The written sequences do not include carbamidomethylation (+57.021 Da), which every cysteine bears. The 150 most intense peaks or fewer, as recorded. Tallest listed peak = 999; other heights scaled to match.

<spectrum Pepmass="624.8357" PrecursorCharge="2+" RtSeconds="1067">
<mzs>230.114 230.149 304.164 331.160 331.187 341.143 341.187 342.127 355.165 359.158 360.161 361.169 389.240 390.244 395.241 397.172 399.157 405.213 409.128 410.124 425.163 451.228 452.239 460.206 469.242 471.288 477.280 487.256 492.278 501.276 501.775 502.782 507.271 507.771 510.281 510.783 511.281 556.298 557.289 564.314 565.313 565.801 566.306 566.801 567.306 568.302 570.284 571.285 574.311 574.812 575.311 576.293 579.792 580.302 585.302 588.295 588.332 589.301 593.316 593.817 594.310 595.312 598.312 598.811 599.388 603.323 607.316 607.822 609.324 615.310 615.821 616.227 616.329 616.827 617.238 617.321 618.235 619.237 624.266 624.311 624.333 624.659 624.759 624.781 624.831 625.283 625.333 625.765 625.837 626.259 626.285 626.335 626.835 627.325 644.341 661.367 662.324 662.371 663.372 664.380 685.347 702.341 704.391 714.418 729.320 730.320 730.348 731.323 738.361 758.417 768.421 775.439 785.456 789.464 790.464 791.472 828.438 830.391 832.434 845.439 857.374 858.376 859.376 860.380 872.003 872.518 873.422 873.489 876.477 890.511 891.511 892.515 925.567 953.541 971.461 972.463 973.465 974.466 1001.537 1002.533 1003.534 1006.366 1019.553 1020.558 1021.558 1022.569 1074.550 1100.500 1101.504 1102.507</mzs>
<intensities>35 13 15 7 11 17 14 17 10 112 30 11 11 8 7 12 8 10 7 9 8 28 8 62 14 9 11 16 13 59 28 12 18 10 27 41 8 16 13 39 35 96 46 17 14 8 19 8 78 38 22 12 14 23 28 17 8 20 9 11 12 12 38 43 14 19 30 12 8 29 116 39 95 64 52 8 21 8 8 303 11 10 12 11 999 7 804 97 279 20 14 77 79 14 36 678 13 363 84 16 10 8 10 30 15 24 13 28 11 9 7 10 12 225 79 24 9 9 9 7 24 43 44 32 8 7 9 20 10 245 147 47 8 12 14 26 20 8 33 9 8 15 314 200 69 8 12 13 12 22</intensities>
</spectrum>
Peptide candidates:
1) TQETKPLFER: 0.99
Modifications: none | Calculated mass: 1247.6510 Da | Error: +4.7 ppm | Intensity explained: 73% | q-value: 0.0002 | Precursor neutral mass: 1247.657 Da | Cleavage: one end was not made by the enzyme
Annotation: p(2+) (624.831) | p(2+)+i (625.333) | y5 (661.367) | y5+i (662.371) | y8 (1019.553) | p(2+)+2i (625.837) | y7 (890.511) | y6 (789.464) | y8+i (1020.558) | y7+i (891.511) | p-H2O(2+) (615.821) | b3 (359.158) | y9-NH3(2+) (565.801) | y5+2i (663.372) | y6+i (790.464) | y9(2+) (574.311) | p(2+)+3i (626.335) | y8+2i (1021.558) | b4 (460.206) | y8-H2O(2+) (501.276) | y7+2i (892.515) | y9-NH3(2+)+i (566.306) | y4 (564.314) | y9(2+)+i (574.812) | y5-NH3 (644.341) | b2 (230.114) | y8-H2O (1001.537) | b3+i (360.161) | y3 (451.228) | y8-H2O(2+)+i (501.775) | y8(2+) (510.281) | y6+2i (791.472) | y9(2+)+2i (575.311) | y7-NH3 (873.489) | b5-H2O (570.284) | b5 (588.295) | b3-NH3 (342.127) | b3-H2O (341.143) | internal PLFE (487.256) | y5+3i (664.380) | y2 (304.164) | internal TK (230.149) | b9 (1074.550) | y5(2+) (331.187) | b6 (685.347) | y8-H2O+i (1002.533) | b5-H2O+i (571.285) | y8-H2O+2i (1003.534) | y8+3i (1022.569) | a3 (331.160) | y6(2+) (395.241)

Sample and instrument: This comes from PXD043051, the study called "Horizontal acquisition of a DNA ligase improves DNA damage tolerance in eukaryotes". The sample was obtained from Adineta vaga. The sample: material: whole animal soluble protein extract. Enzymatic digestion was performed using trypsin. The instrument in this experiment was timsTOF Pro.